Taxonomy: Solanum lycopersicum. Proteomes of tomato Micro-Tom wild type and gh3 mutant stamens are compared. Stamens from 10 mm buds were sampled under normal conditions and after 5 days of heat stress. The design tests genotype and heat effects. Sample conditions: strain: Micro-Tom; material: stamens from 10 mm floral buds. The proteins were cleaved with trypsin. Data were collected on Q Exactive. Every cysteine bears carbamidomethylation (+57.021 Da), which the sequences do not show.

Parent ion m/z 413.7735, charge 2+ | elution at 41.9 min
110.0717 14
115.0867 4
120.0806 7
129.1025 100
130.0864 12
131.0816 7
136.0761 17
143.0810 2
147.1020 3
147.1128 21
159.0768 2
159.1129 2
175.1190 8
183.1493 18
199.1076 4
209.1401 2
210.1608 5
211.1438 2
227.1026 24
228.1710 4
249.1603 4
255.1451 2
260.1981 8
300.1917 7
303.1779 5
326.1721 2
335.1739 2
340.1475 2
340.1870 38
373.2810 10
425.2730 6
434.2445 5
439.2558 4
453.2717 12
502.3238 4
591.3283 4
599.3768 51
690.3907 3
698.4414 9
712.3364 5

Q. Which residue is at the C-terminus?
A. Lysine (K).

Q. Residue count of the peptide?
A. Length: 7 residues.

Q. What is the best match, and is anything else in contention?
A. KVPELLK
Certainty: 0.99

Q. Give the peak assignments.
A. y1-H2O 129.1025, y1-NH3 130.0864, y1 147.1128, b2-H2O 210.1608, b2-NH3 211.1438, b2 228.1710, y2 260.1981, y5 2+ 300.1917, int VPE 326.1721, int PEL 340.1870, y3 373.2810, int VPEL 439.2558, int PELL 453.2717, y4 502.3238, y5 599.3768, y6 698.4414

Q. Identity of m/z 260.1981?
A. The ion at m/z 260.1981 is y2, corresponding to the last 2 residues (LK), charge 1+.